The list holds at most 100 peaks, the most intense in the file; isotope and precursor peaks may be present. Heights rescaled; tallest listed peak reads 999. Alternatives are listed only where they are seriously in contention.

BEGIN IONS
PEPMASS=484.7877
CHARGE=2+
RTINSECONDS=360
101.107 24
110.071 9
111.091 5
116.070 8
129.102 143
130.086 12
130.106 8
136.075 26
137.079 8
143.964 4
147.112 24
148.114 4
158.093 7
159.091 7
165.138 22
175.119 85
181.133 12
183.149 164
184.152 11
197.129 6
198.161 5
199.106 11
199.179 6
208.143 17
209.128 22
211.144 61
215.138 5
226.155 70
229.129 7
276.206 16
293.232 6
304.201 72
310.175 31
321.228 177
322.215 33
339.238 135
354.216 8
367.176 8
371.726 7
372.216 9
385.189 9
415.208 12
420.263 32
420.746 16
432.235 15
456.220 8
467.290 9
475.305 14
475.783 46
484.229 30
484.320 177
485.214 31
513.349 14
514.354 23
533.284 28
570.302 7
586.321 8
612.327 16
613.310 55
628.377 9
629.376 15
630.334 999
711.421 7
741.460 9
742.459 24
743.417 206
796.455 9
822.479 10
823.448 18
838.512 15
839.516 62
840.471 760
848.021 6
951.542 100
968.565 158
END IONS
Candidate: KPIPTWAR
Match probability: 99%
Molecular formula: C46H73N13O10; Calculated monoisotopic mass: 967.5603 Da; Intensity explained: 75%; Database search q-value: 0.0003; Neutral mass: 967.561 Da; Stretches of unproven order: W6-A7
Marked peaks:
y5 630.334
y7 840.471
y6 743.417
b3-H2O 321.228
internal-PI-CO 183.149
precursor 968.565
b3 339.238
y1 175.119
b2 226.155
internal-PI 211.144
y5-NH3 613.310
precursor-H2O++ 475.783
b3-NH3 322.215
y4 533.284
a1 101.107
b2-NH3 209.128
y7-NH3 823.448
b2-H2O 208.143
y5-H2O 612.327
y3 432.235
y3-NH3 415.208
internal-PT 199.106
internal-PI-CO iso1 184.152
y6++ 372.216
internal-PTW 385.189
internal-PTWA 456.220
internal-PTW-H2O 367.176
y1-NH3 158.093
y2-NH3 229.129
immonium W 159.091
a2 198.161

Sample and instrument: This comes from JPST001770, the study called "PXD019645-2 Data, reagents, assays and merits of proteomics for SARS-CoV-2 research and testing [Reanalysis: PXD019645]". Protein cleavage by trypsin. Mass spectrometer: Orbitrap Fusion Lumos.